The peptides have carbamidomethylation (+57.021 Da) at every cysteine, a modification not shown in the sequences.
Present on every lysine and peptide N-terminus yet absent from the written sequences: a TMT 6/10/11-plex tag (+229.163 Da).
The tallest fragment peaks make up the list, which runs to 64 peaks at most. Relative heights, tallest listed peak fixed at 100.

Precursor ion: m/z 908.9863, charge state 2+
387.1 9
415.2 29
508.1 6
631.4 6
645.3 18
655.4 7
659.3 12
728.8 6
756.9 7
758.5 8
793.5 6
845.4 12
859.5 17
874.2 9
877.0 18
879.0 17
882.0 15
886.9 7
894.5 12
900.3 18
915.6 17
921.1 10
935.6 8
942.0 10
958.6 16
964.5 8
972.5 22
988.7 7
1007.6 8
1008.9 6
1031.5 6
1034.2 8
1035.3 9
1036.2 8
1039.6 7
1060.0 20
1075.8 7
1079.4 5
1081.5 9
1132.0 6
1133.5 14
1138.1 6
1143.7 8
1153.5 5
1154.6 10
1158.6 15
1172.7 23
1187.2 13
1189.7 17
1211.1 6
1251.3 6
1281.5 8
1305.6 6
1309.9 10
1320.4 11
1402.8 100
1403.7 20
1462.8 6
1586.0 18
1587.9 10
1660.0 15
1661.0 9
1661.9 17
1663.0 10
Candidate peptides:
- GQPFWLTLHFEGR, 0.99
Modifications: only the fixed ones
Chemical formula: C84[13C]4H126N21[15N]O20
Theoretical neutral mass: 1815.9623 Da
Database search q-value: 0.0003
Species: Homo sapiens
Peak assignments:
387.1 9 a2
415.2 29 b2
508.1 6 y4
631.4 6 a4
645.3 18 y5
655.4 7 b9^2
659.3 12 b4
728.8 6 ?
756.9 7 y12-H2O^2
758.5 8 y6
793.5 6 b11^2
845.4 12 b5
859.5 17 y7
874.2 9 ?
877.0 18 ?
879.0 17 ?
882.0 15 ?
886.9 7 ?
894.5 12 ?
900.3 18 precursor-H2O^2
915.6 17 ?
921.1 10 ?
935.6 8 ?
942.0 10 ?
958.6 16 b6
964.5 8 ?
972.5 22 y8
988.7 7 ?
1007.6 8 ?
1008.9 6 ?
1031.5 6 a7
1034.2 8 ?
1035.3 9 ?
1036.2 8 ?
1039.6 7 ?
1060.0 20 ?
1075.8 7 ?
1079.4 5 ?
1081.5 9 ?
1132.0 6 ?
1133.5 14 ?
1138.1 6 ?
1143.7 8 ?
1153.5 5 ?
1154.6 10 b8-H2O
1158.6 15 y9
1172.7 23 b8
1187.2 13 ?
1189.7 17 ?
1211.1 6 ?
1251.3 6 ?
1281.5 8 ?
1305.6 6 y10
1309.9 10 b9
1320.4 11 ?
1402.8 100 y11
1403.7 20 y11 iso1
1462.8 6 ?
1586.0 18 b11
1587.9 10 ?
1660.0 15 ?
1661.0 9 ?
1661.9 17 ?
1663.0 10 ?

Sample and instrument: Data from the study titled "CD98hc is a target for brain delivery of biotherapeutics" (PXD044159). The sample was prepared from Homo sapiens. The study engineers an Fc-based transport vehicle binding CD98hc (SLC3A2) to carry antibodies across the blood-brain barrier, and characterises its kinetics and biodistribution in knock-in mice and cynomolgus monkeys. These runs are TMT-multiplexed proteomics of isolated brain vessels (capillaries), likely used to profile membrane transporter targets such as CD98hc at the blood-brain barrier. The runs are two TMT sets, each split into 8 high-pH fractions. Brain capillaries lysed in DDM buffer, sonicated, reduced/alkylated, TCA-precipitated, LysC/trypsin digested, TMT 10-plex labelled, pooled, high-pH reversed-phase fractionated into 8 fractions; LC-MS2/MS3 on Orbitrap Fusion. The peptides come from proteins digested with trypsin. The instrument was Orbitrap Fusion, and the fragmentation method was CID. The fragment scans are low resolution (about ±0.5 m/z).